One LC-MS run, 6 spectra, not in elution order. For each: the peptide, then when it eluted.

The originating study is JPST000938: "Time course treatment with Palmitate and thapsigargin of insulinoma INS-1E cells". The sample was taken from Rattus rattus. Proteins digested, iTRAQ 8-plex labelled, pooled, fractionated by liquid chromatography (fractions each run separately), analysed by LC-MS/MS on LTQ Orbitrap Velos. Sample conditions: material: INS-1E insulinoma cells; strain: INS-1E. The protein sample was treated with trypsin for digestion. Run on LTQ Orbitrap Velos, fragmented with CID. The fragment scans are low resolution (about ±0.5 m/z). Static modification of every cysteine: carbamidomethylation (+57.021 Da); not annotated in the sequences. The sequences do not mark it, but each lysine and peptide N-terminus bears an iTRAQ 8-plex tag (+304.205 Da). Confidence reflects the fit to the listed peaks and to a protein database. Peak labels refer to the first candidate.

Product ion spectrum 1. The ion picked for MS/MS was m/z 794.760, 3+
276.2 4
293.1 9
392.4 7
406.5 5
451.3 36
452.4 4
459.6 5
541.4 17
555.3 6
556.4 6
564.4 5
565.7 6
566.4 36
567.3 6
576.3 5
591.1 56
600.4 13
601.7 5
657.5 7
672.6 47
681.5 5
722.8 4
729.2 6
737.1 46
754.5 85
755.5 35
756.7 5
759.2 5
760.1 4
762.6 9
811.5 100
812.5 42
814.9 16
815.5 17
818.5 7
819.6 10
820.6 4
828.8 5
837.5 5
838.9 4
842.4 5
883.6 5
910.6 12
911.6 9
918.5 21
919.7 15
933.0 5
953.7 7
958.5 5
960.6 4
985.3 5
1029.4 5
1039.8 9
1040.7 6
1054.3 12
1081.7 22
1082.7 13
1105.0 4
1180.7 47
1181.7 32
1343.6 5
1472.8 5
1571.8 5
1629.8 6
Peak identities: 276.2 -> y2, 541.4 -> b8²⁺, 591.1 -> b9²⁺, 600.4 -> y6, 657.5 -> y7, 672.6 -> b10²⁺, 737.1 -> b11²⁺, 754.5 -> y8, 755.5 -> y8 13C, 811.5 -> y9, 812.5 -> y9 13C, 814.9 -> b13²⁺, 819.6 -> b6, 820.6 -> b6 13C, 910.6 -> y10, 918.5 -> b7, 919.7 -> b7 13C, 1039.8 -> y11, 1040.7 -> y11 13C, 1054.3 -> b19²⁺, 1081.7 -> b8, 1082.7 -> b8 13C, 1180.7 -> b9, 1181.7 -> b9 13C, 1343.6 -> b10, 1472.8 -> b11, 1571.8 -> b12
Rank 1: AGSLADVYVYEVGPGPGGITR (high, 99%)
Retention time: 72.5 min

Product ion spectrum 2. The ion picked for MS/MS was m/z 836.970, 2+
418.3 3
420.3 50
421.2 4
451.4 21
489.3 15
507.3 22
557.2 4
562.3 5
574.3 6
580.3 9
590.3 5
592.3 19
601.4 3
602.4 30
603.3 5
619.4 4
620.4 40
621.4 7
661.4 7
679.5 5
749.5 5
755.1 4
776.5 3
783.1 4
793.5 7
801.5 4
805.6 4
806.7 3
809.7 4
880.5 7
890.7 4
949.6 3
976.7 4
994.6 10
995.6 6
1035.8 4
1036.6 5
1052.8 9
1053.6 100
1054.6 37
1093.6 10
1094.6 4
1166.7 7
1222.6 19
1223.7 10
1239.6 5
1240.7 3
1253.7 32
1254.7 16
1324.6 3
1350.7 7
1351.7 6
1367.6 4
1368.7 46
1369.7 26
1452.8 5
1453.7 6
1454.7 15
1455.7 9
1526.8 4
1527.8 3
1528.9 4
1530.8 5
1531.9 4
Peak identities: 420.3 -> b1, 421.2 -> b1 13C, 451.4 -> y1, 489.3 -> b2-H2O, 507.3 -> b2, 562.3 -> y2-H2O, 580.3 -> y2, 592.3 -> a3, 602.4 -> b3-H2O, 603.3 -> b3-H2O 13C, 620.4 -> b3, 621.4 -> b3 13C, 661.4 -> y3-H2O, 679.5 -> y3, 776.5 -> y4-NH3, 793.5 -> y4, 880.5 -> b5, 976.7 -> b6-H2O, 994.6 -> b6, 995.6 -> b6 13C, 1036.6 -> y6-NH3, 1053.6 -> y6, 1054.6 -> y6 13C, 1093.6 -> b7, 1094.6 -> b7 13C, 1166.7 -> y7, 1222.6 -> b8, 1223.7 -> b8 13C, 1253.7 -> y8, 1254.7 -> y8 13C
Rank 1: DSLPYNVEK (high, 99%)
Retention time: 50.5 min

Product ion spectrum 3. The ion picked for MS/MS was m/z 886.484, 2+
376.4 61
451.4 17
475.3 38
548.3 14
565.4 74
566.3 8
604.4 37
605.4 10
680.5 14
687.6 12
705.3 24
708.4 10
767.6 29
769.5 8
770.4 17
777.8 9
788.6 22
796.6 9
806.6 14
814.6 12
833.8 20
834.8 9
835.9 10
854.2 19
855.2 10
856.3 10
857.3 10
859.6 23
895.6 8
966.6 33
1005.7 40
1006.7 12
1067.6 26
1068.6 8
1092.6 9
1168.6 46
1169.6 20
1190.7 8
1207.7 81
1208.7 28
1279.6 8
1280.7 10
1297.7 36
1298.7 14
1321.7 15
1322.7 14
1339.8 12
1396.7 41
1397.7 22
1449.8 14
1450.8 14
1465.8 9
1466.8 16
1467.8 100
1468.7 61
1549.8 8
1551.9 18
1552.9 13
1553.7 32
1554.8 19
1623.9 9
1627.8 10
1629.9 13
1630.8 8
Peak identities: 376.4 -> b1, 451.4 -> y1, 475.3 -> b2, 548.3 -> y2-NH3, 565.4 -> y2, 566.3 -> y2 13C, 604.4 -> b3, 605.4 -> b3 13C, 680.5 -> y3, 687.6 -> b4-H2O, 705.3 -> b4, 767.6 -> y4, 806.6 -> b5, 895.6 -> y5, 966.6 -> y6, 1005.7 -> b7, 1006.7 -> b7 13C, 1067.6 -> y7, 1068.6 -> y7 13C, 1092.6 -> b8, 1168.6 -> y8, 1169.6 -> y8 13C, 1190.7 -> b9-NH3, 1207.7 -> b9, 1208.7 -> b9 13C, 1279.6 -> y9-H2O, 1297.7 -> y9, 1298.7 -> y9 13C, 1321.7 -> b10, 1322.7 -> b10 13C, 1396.7 -> y10, 1397.7 -> y10 13C
Rank 1: AVETTAQSDNK (high, 99%)
Retention time: 13.2 min

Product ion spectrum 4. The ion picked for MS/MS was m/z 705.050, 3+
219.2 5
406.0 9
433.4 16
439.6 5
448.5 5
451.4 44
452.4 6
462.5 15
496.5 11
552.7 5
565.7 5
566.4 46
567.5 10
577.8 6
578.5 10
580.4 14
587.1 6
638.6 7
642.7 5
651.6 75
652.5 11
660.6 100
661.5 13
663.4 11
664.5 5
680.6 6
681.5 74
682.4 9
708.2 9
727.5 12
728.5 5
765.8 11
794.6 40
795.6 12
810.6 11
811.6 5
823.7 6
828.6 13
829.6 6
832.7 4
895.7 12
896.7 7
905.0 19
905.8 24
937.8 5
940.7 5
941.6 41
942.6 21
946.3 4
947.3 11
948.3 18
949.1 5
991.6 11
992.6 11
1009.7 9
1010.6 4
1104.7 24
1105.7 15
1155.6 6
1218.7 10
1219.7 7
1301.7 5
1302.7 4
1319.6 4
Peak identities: 433.4 -> b1, 448.5 -> y5²⁺, 451.4 -> y1, 452.4 -> y1 13C, 496.5 -> y6-H2O²⁺, 566.4 -> y2, 567.5 -> y2 13C, 580.4 -> b2, 587.1 -> y7²⁺, 651.6 -> b8-H2O²⁺, 660.6 -> b8²⁺, 663.4 -> y3-H2O, 681.5 -> y3, 682.4 -> y3 13C, 708.2 -> b9-H2O²⁺, 727.5 -> b3, 728.5 -> b3 13C, 765.8 -> b10-H2O²⁺, 794.6 -> y4, 795.6 -> y4 13C, 810.6 -> b4-H2O, 811.6 -> b4-H2O 13C, 828.6 -> b4, 829.6 -> b4 13C, 895.7 -> y5, 896.7 -> y5 13C, 941.6 -> b5, 942.6 -> b5 13C, 991.6 -> y6-H2O, 1009.7 -> y6, 1010.6 -> y6 13C, 1104.7 -> b6, 1105.7 -> b6 13C, 1155.6 -> y7-NH3, 1218.7 -> b7, 1219.7 -> b7 13C
Rank 1: QFFTLYNTLDDK (high, 99%)
Retention time: 76.0 min

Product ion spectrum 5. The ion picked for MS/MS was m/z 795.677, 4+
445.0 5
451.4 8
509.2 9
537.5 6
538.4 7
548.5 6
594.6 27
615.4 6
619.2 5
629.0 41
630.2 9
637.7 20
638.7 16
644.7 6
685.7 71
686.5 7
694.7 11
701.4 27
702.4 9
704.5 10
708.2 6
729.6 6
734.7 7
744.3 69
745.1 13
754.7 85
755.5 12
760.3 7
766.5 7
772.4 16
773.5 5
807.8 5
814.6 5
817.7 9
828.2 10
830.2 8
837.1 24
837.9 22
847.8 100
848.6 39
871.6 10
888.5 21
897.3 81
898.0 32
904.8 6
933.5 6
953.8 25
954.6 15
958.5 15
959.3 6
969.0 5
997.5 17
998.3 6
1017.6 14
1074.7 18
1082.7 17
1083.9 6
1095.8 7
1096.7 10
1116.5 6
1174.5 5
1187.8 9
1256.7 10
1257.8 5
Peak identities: 548.5 -> y10²⁺, 701.4 -> y6, 702.4 -> y6 13C, 704.5 -> b4, 754.7 -> y14²⁺, 755.5 -> y7-NH3, 772.4 -> y7, 773.5 -> y7 13C, 828.2 -> b14-H2O²⁺, 837.1 -> b14²⁺, 847.8 -> y16²⁺, 871.6 -> b6-NH3 or y8, 888.5 -> b6, 897.3 -> y17²⁺, 953.8 -> y18²⁺, 958.5 -> y9, 997.5 -> y19²⁺, 1017.6 -> b7, 1074.7 -> b8, 1187.8 -> b9, 1256.7 -> b10-H2O
Rank 1: TANLLAEGLSLVVSPDSIHSVAPENEGR (high, 99%)
Retention time: 87.0 min

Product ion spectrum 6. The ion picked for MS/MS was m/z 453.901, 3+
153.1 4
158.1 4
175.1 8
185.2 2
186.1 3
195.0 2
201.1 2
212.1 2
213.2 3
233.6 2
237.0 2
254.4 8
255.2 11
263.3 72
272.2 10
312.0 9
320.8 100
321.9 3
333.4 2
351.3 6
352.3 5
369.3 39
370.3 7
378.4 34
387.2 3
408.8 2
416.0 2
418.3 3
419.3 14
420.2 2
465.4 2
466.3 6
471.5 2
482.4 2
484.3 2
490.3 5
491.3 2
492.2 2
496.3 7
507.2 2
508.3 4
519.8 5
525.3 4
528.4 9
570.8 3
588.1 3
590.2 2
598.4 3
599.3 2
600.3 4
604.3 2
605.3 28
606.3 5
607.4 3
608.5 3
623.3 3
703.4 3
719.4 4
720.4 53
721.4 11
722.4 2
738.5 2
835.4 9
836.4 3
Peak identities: 175.1 -> y1, 255.2 -> y2-NH3, 263.3 -> y4²⁺, 272.2 -> y2, 312.0 -> y5-H2O²⁺ or y5-NH3²⁺, 320.8 -> y5²⁺, 369.3 -> y3, 370.3 -> y3 13C, 378.4 -> y6²⁺, 419.3 -> b1, 420.2 -> b1 13C, 490.3 -> b2, 491.3 -> b2 13C, 496.3 -> b6²⁺, 525.3 -> y4, 605.3 -> b3, 606.3 -> b3 13C, 720.4 -> b4, 721.4 -> b4 13C, 835.4 -> b5, 836.4 -> b5 13C
Rank 1: NADDDRPPR (high, 99%)
Retention time: 10.0 min